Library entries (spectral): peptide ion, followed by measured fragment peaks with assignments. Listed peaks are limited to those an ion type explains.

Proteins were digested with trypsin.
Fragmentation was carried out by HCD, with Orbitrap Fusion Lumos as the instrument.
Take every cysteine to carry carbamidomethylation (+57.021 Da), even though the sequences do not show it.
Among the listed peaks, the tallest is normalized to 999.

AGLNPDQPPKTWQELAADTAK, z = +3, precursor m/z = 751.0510
    m/z 129.103: 170 y(1)-H2O
    m/z 147.113: 135 y(1)
    m/z 159.092: 146 imm. W
    m/z 212.103: 113 int(NP)
    m/z 213.088: 92 int(PD)
    m/z 228.135: 221 int(LN)
    m/z 242.151: 202 b(3)
    m/z 285.158: 99 int(GLN)
    m/z 319.198: 165 y(3)
    m/z 323.209: 107 int(PPK)
    m/z 341.146: 259 int(PDQ)
    m/z 356.194: 181 b(4)
    m/z 434.228: 95 y(4)
    m/z 505.266: 126 y(5)
    m/z 576.302: 175 y(6)
    m/z 689.388: 147 y(7)
    m/z 696.332: 78 b(7)
    m/z 729.884: 125 y(13)²⁺
    m/z 769.408: 90 y(14)-H2O²⁺
    m/z 778.413: 999 y(14)²⁺
    m/z 818.427: 168 y(8)
    m/z 833.440: 160 y(15)-H2O²⁺
    m/z 833.932: 398 y(15)-NH3²⁺
    m/z 842.446: 92 y(15)²⁺
    m/z 899.965: 95 y(16)²⁺
    m/z 900.464: 126 b(17)-H2O²⁺
    m/z 939.482: 123 y(17)-H2O²⁺
    m/z 946.489: 111 y(9)
    m/z 948.484: 719 y(17)²⁺
    m/z 1005.507: 121 y(18)²⁺
    m/z 1132.572: 95 y(10)
    m/z 1233.614: 117 y(11)
    m/z 1458.768: 87 y(13)
    m/z 1555.821: 123 y(14)
Est. probability: 99%